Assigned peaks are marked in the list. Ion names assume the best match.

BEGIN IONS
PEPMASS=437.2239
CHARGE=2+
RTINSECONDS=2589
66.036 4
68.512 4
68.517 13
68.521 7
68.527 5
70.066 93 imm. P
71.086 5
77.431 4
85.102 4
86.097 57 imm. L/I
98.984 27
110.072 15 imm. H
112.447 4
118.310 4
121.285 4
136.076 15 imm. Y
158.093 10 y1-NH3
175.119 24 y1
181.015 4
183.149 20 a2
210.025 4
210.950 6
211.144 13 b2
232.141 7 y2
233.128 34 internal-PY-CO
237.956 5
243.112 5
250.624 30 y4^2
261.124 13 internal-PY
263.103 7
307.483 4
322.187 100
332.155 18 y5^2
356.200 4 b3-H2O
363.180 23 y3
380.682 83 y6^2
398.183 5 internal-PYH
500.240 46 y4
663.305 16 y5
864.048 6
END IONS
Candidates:
1. LPYHMGR, probability 0.99
Formula: C39H60N12O9S | Calculated monoisotopic mass: 872.4327 Da | Precursor mass error: +0.6 ppm | Explained intensity: 70% | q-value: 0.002 | Organism: Chlamydomonas reinhardtii | Neutral mass: 872.433 Da

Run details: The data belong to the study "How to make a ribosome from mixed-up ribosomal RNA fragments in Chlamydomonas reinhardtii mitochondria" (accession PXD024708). Species of origin: Chlamydomonas reinhardtii. Cleavage enzyme: trypsin. MS used: Q Exactive.